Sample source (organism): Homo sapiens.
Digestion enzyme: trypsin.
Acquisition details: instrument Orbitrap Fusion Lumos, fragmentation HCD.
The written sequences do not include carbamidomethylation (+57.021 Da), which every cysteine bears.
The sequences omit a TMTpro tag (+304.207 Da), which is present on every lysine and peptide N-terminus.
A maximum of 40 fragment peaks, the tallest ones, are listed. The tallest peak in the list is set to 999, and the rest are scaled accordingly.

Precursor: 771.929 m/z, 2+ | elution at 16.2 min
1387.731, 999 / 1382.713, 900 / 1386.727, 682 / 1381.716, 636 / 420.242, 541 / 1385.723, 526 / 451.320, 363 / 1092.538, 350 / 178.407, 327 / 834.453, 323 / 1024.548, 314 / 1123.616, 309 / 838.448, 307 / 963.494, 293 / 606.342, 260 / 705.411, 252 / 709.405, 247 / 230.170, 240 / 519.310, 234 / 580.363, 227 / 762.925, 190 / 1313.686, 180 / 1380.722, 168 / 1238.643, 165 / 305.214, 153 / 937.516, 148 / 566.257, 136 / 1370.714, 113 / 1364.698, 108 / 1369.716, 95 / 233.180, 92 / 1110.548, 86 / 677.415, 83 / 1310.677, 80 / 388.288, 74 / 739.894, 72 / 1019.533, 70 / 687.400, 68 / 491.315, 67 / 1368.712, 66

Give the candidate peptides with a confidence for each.
DVSVEEEK 99%

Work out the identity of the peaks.
305.214 whole tag; 420.242 b1+; 451.320 y1+; 491.315 a2+; 519.310 b2+; 580.363 y2+; 606.342 b3+; 677.415 a4+; 687.400 b4-H2O+; 705.411 b4+; 709.405 y3+; 762.925 p-H2O++; 834.453 b5+; 838.448 y4+; 937.516 y5+; 963.494 b6+; 1024.548 y6+; 1092.538 b7+; 1123.616 y7+

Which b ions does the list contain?
b1, b2, b3, b4, b5, b6 and b7.

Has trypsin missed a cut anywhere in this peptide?
No.

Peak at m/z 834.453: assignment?
The signal at m/z 834.453 corresponds to b5+, namely the first 5 residues (DVSVE), charge 1+.